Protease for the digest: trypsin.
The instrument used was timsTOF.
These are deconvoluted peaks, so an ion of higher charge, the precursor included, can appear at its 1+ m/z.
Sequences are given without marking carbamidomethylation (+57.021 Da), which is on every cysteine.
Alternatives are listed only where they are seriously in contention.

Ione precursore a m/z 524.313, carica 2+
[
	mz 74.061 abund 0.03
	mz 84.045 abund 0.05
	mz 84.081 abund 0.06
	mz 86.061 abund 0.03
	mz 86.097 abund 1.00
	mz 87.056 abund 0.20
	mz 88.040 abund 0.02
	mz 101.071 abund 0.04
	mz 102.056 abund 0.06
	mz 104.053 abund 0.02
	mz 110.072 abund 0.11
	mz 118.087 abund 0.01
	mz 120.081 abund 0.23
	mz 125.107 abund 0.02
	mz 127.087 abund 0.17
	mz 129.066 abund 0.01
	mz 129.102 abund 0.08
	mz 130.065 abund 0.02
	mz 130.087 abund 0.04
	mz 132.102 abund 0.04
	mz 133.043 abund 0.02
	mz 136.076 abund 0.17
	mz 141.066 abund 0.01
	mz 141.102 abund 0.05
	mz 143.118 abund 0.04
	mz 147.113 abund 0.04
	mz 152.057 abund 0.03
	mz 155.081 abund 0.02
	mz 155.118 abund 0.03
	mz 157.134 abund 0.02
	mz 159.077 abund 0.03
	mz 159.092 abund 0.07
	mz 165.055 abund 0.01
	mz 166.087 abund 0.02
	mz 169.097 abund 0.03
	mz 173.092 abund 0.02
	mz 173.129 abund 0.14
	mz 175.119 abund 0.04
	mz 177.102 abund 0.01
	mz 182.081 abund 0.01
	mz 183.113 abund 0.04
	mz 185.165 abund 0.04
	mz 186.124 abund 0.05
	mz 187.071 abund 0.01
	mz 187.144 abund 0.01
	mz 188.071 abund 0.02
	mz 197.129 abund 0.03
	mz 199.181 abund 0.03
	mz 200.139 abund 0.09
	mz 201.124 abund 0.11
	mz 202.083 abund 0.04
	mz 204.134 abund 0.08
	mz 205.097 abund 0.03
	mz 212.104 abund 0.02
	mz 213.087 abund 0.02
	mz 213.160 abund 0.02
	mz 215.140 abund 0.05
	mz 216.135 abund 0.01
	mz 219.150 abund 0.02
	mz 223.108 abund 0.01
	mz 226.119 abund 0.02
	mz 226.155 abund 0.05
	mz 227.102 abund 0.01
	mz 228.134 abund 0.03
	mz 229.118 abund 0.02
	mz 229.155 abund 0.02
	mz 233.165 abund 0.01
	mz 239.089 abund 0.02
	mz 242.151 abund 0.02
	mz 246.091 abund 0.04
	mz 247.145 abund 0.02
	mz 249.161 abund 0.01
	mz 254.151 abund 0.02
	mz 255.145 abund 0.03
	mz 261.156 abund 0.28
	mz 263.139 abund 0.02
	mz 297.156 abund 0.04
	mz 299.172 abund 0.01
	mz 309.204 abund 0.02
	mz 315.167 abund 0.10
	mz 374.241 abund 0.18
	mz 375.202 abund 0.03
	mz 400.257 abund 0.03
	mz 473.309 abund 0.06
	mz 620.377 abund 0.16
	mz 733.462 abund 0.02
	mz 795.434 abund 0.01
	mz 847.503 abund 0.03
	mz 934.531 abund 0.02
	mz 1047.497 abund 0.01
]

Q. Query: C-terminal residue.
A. It is lysine (K).

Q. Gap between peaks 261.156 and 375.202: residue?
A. The match is asparagine (N): gap 114.046, residue mass 114.043.

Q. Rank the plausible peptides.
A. LFNTVLVNK (95%)

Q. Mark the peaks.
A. 74.06 -> immonium T; 84.08 -> immonium K-NH3; 86.10 -> immonium L/I; 87.06 -> immonium N; 120.08 -> immonium F; 129.10 -> y1-H2O; 130.09 -> y1-NH3; 147.11 -> y1; 233.17 -> a2; 261.16 -> b2; 297.16 -> internal NTV-H2O; 315.17 -> internal NTV; 375.20 -> b3; 473.31 -> y4; 934.53 -> y8

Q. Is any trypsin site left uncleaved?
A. None present.

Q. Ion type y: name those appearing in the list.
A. y1, y4 and y8.

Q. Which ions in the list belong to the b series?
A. b2 and b3.

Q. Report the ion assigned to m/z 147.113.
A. The annotation at m/z 147.113 is y1, which stands for the last residue (K), charge 1+.